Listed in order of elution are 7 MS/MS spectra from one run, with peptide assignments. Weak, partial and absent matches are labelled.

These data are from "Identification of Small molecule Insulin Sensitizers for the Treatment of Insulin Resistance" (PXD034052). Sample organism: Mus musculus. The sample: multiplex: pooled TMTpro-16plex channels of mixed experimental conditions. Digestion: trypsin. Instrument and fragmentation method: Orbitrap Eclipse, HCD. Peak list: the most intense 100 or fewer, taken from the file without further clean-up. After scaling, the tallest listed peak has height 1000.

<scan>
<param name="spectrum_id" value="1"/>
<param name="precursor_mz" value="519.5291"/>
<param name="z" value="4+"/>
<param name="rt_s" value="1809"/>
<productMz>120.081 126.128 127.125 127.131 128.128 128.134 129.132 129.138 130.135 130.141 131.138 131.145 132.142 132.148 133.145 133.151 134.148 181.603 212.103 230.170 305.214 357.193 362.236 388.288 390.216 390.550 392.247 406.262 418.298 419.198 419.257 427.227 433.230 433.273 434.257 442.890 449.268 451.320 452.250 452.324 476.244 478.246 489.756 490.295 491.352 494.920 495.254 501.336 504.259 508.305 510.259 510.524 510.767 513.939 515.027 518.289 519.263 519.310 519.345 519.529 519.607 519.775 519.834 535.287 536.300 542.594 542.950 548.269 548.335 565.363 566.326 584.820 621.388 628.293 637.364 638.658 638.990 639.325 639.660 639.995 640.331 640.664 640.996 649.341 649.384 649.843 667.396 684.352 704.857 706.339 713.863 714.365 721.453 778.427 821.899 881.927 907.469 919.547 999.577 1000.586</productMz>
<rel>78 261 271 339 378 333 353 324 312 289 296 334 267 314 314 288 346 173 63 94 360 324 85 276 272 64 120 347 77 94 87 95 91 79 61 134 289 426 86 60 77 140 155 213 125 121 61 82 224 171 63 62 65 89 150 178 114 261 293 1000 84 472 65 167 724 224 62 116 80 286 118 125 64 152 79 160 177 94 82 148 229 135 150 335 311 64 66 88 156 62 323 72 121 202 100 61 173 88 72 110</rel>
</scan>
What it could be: none found

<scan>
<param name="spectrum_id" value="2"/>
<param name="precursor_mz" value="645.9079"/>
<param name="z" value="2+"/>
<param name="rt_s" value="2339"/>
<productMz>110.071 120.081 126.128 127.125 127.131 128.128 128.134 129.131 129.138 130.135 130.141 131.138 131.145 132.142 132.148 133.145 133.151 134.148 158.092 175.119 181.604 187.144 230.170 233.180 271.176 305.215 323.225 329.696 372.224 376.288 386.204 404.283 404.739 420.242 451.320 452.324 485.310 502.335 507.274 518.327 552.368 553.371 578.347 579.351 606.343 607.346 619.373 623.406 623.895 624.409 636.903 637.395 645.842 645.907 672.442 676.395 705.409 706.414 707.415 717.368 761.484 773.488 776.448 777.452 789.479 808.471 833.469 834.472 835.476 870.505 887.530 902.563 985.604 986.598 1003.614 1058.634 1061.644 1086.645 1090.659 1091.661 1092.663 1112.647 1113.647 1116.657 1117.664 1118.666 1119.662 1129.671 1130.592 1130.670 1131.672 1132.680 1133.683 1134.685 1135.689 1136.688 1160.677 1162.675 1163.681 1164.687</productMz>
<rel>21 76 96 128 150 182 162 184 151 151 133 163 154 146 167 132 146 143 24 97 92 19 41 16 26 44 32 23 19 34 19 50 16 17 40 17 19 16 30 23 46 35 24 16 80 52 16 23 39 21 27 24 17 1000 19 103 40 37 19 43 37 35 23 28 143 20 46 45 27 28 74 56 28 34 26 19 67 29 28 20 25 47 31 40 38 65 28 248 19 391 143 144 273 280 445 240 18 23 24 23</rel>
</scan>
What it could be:
#1 [+304.2071]-VNTGLLTLR, secure
Protein: Neurolysin, mitochondrial (Nln, Q91YP2)
Species: Mus musculus
Specificity: one end was not made by the enzyme
Residues the ladder does not order: none
Explained peaks:
ion	m/z
y(1)	175.119
y(4)	502.335
y(6)	672.442
y(7)	773.488
y(8)	887.530
b(1)	404.283
b(2)	518.327
b(3)	619.373
b(4)	676.395
b(5)	789.479
b(6)	902.563
b(7)	1003.614
y(1)-NH3	158.092
y(2)-NH3	271.176
y(3)-NH3	372.224
y(4)-NH3	485.310
y(8)-NH3	870.505
b(7)-H2O	985.604
a(1)	376.288
a(5)	761.484
precursor-H2O++	636.903
precursor-NH3++	637.395
precursor++	645.907
internal-NTGL	386.204
tag ion	305.215
reporter ion	126.128
reporter ion	127.125
reporter ion	127.131
reporter ion	128.128
reporter ion	128.134
reporter ion	129.131
reporter ion	129.138
reporter ion	130.135
reporter ion	130.141
reporter ion	131.138
reporter ion	131.145
reporter ion	132.142
reporter ion	132.148
reporter ion	133.145
reporter ion	133.151
reporter ion	134.148

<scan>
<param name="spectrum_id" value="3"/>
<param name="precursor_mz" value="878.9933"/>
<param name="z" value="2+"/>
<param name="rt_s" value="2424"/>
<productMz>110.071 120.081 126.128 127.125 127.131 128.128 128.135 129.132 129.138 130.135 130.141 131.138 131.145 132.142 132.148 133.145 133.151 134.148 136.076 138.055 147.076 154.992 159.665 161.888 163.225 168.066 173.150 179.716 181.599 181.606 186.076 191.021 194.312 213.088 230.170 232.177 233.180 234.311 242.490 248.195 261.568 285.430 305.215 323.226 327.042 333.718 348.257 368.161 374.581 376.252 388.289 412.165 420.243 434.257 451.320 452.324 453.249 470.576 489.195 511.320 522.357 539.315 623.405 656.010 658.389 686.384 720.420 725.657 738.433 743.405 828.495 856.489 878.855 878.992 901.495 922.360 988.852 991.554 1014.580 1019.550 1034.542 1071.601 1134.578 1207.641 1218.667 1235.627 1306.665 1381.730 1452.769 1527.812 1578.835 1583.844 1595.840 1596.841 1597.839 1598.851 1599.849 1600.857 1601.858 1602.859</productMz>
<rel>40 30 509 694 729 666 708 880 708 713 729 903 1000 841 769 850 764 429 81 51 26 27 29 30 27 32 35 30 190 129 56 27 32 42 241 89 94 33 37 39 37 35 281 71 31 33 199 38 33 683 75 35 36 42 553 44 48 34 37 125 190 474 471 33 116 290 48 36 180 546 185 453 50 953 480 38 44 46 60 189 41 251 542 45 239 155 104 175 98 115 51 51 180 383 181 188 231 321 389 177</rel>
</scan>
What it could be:
#1 [+304.2071]-AYFGIYDTAK[+304.2071], secure
Protein: ADP/ATP translocase 2 (Slc25a5, P51881)
Species: Mus musculus
Specificity: one end was not made by the enzyme
Residues the ladder does not order: none
Explained peaks:
ion	m/z
y(1)	451.320
y(2)	522.357
y(3)	623.405
y(4)	738.433
y(5)	901.495
y(6)	1014.580
y(7)	1071.601
y(8)	1218.667
y(9)	1381.730
b(1)	376.252
b(2)	539.315
b(3)	686.384
b(4)	743.405
b(5)	856.489
b(6)	1019.550
b(7)	1134.578
b(8)	1235.627
b(9)	1306.665
y(4)-H2O	720.420
a(1)	348.257
a(2)	511.320
a(3)	658.389
a(5)	828.495
a(6)	991.554
precursor++	878.992
internal-YFG	368.161
imm F	120.081
imm Y	136.076
tag ion	305.215
reporter ion	126.128
reporter ion	127.125
reporter ion	127.131
reporter ion	128.128
reporter ion	128.135
reporter ion	129.132
reporter ion	129.138
reporter ion	130.135
reporter ion	130.141
reporter ion	131.138
reporter ion	131.145
reporter ion	132.142
reporter ion	132.148
reporter ion	133.145
reporter ion	133.151
reporter ion	134.148
y(1) 13C	452.324

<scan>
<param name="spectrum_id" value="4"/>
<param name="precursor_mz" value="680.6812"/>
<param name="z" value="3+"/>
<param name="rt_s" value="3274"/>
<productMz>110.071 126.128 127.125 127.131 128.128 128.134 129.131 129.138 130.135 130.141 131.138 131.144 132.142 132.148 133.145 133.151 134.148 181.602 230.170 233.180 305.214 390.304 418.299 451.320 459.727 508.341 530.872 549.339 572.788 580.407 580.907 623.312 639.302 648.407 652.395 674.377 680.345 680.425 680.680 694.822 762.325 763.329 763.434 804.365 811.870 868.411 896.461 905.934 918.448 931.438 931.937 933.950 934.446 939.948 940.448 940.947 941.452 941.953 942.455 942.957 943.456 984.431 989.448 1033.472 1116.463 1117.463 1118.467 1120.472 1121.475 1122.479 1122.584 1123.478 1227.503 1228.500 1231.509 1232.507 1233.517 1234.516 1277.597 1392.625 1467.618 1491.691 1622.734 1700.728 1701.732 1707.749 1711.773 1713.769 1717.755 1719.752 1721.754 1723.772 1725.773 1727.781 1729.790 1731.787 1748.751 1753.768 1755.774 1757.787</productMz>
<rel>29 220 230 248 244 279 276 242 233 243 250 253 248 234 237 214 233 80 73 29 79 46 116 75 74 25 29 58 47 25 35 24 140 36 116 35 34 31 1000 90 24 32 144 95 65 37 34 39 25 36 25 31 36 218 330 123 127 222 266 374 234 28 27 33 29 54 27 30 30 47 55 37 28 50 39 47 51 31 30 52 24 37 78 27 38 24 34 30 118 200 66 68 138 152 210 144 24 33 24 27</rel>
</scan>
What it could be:
#1 [+304.2071]-IMVDMLDEDGSGK[+304.2071] + a sodium ion in place of a proton (+21.982 Da) (site open), probable
Protein: Calpain-2 catalytic subunit (Capn2, O08529)
Species: Mus musculus
Explained peaks:
ion	m/z
y(1)	451.320
y(2)	508.341
y(4)	652.395
y(6)	918.448
y(6)++	459.727
y(7)	1033.472
y(9)	1277.597
y(9)++	639.302
y(10)	1392.625
y(11)	1491.691
y(12)	1622.734
y(12)++	811.870
b(1)	418.299
b(2)	549.339
b(3)	648.407
b(4)	763.434
b(7)	1122.584
a(1)	390.304
precursor+++	680.680
tag ion	305.214
reporter ion	126.128
reporter ion	127.125
reporter ion	127.131
reporter ion	128.128
reporter ion	128.134
reporter ion	129.131
reporter ion	129.138
reporter ion	130.135
reporter ion	130.141
reporter ion	131.138
reporter ion	131.144
reporter ion	132.142
reporter ion	132.148
reporter ion	133.145
reporter ion	133.151
reporter ion	134.148

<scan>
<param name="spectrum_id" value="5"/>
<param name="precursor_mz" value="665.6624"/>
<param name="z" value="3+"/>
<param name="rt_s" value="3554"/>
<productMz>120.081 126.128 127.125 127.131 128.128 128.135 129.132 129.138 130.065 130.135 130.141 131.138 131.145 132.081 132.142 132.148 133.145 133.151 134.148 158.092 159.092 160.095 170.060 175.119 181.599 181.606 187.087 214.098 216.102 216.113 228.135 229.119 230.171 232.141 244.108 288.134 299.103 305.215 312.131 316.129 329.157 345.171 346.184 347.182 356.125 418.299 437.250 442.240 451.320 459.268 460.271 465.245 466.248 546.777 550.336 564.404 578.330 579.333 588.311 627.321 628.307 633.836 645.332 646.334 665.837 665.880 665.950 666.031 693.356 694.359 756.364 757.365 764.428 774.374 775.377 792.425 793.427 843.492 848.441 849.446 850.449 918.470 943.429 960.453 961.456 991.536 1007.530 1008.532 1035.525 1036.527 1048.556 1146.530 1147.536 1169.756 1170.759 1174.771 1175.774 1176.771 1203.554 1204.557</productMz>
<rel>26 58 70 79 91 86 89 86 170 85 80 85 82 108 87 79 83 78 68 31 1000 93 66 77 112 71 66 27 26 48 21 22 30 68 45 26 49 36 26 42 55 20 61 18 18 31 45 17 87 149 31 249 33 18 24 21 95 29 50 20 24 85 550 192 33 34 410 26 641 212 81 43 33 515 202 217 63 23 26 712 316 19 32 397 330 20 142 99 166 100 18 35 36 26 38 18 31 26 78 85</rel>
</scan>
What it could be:
#1 [+304.2071]-C[+57.0215]IDVGWWEGELNGR, secure
Protein: SH3 domain-containing kinase-binding protein 1 (Sh3kbp1, Q8R550)
Species: Mus musculus
Specificity: one end was not made by the enzyme
Residues the ladder does not order: none
Explained peaks:
ion	m/z
y(1)	175.119
y(2)	232.141
y(3)	346.184
y(4)	459.268
y(5)	588.311
y(6)	645.332
y(7)	774.374
y(8)	960.453
y(9)	1146.530
y(10)	1203.554
b(1)	465.245
b(2)	578.330
b(3)	693.356
b(4)	792.425
b(5)	849.446
b(6)	1035.525
y(1)-NH3	158.092
y(3)-NH3	329.157
y(4)-NH3	442.240
y(6)-H2O	627.321
y(6)-NH3	628.307
y(7)-H2O	756.364
y(8)-NH3	943.429
a(1)	437.250
a(2)	550.336
a(4)	764.428
a(6)	1007.530
internal-GW-CO	216.113
internal-LN	228.135
internal-ID	229.119
internal-GW	244.108
internal-WE-CO	288.134
internal-WE	316.129
imm W	159.092
tag ion	305.215
reporter ion	126.128
reporter ion	127.125
reporter ion	127.131
reporter ion	128.128
reporter ion	128.135
reporter ion	129.132
reporter ion	129.138
reporter ion	130.135
reporter ion	130.141
reporter ion	131.138
reporter ion	131.145
reporter ion	132.142
reporter ion	132.148
reporter ion	133.145
reporter ion	133.151
reporter ion	134.148
imm W 13C	160.095
y(4) 13C	460.271
b(1) 13C	466.248
b(2) 13C	579.333
y(6) 13C	646.334
b(3) 13C	694.359
y(7)-H2O 13C	757.365
y(7) 13C	775.377
b(4) 13C	793.427
b(5) 13C	850.449
y(8) 13C	961.456
a(6) 13C	1008.532
b(6) 13C	1036.527
y(9) 13C	1147.536
y(10) 13C	1204.557

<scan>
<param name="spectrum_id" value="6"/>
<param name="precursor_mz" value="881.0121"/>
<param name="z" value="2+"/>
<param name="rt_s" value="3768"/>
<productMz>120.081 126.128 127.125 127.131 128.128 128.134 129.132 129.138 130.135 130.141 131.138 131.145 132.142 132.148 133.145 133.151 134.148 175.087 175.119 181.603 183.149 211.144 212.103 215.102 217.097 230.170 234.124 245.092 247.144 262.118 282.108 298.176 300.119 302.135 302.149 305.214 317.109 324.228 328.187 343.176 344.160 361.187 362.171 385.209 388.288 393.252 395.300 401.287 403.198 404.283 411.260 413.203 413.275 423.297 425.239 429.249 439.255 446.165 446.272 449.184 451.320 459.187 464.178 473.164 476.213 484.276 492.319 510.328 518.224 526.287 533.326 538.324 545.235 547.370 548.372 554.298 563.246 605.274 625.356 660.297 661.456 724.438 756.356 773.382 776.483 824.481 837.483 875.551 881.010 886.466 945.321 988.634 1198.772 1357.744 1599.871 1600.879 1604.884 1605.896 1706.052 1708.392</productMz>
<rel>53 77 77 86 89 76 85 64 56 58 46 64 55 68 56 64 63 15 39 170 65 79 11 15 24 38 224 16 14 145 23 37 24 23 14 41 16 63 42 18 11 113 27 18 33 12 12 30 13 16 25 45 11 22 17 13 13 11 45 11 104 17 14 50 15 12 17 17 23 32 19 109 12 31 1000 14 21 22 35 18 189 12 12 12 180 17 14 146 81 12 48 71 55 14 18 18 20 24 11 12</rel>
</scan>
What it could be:
#1 NFVDSPIIVDIPK[+304.2071], secure
Protein: Lysosomal acid glucosylceramidase (Gba1, P17439)
Species: Mus musculus
Residues the ladder does not order: N1-F2
Explained peaks:
ion	m/z
y(1)	451.320
y(2)	548.372
y(3)	661.456
y(4)	776.483
y(5)	875.551
y(6)	988.634
y(8)	1198.772
b(2)	262.118
b(3)	361.187
b(4)	476.213
b(5)	563.246
b(6)	660.297
b(7)	773.382
b(8)	886.466
b(2)-NH3	245.092
b(3)-H2O	343.176
b(3)-NH3	344.160
b(4)-NH3	459.187
b(5)-H2O	545.235
b(7)-NH3	756.356
a(2)	234.124
precursor++	881.010
internal-PI-CO	183.149
internal-PI	211.144
internal-VD	215.102
internal-FV	247.144
internal-DSP-H2O	282.108
internal-SPI	298.176
internal-DSP	300.119
internal-VDS	302.135
internal-PII	324.228
internal-IVD	328.187
internal-FVD	362.171
internal-SPII	411.260
internal-DSPI	413.203
internal-PIIV	423.297
internal-VDIP	425.239
internal-PIIVD	538.324
imm F	120.081
tag ion	305.214
reporter ion	126.128
reporter ion	127.125
reporter ion	127.131
reporter ion	128.128
reporter ion	128.134
reporter ion	129.132
reporter ion	129.138
reporter ion	130.135
reporter ion	130.141
reporter ion	131.138
reporter ion	131.145
reporter ion	132.142
reporter ion	132.148
reporter ion	133.145
reporter ion	133.151
reporter ion	134.148

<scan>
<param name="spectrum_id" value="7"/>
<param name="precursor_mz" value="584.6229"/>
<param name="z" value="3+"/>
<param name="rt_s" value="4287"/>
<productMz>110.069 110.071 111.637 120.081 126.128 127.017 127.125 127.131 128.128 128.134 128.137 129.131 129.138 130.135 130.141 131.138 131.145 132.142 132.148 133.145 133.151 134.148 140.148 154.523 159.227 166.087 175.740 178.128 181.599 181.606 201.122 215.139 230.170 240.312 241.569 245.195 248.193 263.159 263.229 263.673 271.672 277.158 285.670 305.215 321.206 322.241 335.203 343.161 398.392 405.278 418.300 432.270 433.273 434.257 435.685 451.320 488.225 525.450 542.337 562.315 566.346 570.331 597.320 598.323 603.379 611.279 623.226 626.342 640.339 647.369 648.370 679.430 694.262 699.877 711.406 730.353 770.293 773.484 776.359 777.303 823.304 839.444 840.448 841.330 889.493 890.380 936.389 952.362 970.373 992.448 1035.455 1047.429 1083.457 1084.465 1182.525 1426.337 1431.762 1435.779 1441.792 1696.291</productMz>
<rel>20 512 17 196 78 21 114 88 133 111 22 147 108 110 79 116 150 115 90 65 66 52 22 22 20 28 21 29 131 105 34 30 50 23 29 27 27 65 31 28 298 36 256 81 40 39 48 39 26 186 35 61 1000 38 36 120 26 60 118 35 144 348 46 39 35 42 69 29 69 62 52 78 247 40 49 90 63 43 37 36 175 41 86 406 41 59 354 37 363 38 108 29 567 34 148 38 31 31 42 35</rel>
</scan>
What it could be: none found